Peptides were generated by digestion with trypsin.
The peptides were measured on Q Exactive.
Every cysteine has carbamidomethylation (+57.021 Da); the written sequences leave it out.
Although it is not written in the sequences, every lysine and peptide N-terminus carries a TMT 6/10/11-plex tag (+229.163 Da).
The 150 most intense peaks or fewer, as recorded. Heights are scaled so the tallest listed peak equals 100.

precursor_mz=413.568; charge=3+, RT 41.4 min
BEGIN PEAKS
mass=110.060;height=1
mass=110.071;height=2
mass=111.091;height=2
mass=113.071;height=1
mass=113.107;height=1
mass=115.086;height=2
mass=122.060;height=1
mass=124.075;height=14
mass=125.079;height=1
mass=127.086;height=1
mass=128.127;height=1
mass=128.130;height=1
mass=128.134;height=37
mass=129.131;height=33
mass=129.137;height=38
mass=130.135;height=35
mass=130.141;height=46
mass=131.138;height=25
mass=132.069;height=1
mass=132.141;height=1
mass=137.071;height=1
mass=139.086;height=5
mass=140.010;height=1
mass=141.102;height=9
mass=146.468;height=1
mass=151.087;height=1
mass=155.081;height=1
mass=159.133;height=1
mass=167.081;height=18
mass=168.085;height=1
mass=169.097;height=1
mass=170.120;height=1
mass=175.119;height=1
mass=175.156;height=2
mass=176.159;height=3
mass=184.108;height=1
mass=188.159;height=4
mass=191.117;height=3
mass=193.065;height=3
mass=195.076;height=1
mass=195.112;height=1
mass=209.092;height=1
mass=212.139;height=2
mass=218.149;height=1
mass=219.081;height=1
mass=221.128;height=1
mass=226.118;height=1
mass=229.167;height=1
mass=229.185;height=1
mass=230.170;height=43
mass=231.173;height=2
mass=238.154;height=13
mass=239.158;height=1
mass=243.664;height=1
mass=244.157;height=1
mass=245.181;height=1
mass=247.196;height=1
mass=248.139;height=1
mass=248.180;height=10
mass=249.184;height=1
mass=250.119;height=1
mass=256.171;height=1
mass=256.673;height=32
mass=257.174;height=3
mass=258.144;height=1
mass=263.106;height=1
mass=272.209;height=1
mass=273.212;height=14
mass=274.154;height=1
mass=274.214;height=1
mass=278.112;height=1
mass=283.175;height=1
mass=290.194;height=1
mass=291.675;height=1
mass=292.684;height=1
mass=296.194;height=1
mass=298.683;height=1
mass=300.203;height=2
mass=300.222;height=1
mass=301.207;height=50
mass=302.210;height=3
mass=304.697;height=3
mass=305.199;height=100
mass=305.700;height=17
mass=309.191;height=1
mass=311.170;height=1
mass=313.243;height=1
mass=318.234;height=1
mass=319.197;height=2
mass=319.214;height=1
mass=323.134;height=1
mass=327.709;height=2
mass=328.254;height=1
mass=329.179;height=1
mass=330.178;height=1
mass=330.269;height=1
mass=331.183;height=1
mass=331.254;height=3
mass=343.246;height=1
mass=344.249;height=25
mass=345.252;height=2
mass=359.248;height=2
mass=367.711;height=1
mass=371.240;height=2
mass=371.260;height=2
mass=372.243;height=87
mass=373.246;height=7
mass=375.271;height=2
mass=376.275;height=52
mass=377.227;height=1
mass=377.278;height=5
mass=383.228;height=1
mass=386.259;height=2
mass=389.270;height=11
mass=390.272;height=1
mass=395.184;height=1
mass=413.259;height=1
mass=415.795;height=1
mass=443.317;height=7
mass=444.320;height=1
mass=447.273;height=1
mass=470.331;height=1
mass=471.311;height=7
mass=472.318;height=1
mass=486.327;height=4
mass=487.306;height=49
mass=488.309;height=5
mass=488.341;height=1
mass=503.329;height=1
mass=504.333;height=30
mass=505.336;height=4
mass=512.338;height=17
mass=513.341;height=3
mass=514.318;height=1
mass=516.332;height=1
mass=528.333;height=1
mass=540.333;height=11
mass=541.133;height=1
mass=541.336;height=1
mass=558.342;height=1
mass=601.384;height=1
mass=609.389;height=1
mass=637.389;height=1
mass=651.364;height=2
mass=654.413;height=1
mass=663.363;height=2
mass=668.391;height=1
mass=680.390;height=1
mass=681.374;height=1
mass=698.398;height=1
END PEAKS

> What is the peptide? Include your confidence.
AAVS[Phospho]PQK (99%)

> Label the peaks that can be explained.
376.275 y1+; 504.333 y2+; 601.384 y3+; 301.207 b1+; 372.243 b2+; 471.311 b3+; 359.248 y1-NH3+; 487.306 y2-NH3+; 244.157 y2-NH3++; 292.684 y3-NH3++; 540.333 b4-H3PO4+; 637.389 b5-H3PO4+; 273.212 a1+; 344.249 a2+; 443.317 a3+; 226.118 internal PQ; 230.170 cleaved tag; 128.127 tag reporter; 128.130 tag reporter; 128.134 tag reporter; 129.131 tag reporter; 129.137 tag reporter; 130.135 tag reporter; 130.141 tag reporter; 131.138 tag reporter; 132.141 tag reporter iso1; 231.173 cleaved tag iso1; 274.214 a1+ iso1; 302.210 b1+ iso1; 345.252 a2+ iso1; 373.246 b2+ iso1; 377.278 y1+ iso1; 444.320 a3+ iso1; 472.318 b3+ iso1; 488.309 y2-NH3+ iso1; 505.336 y2+ iso1; 541.336 b4-H3PO4+ iso1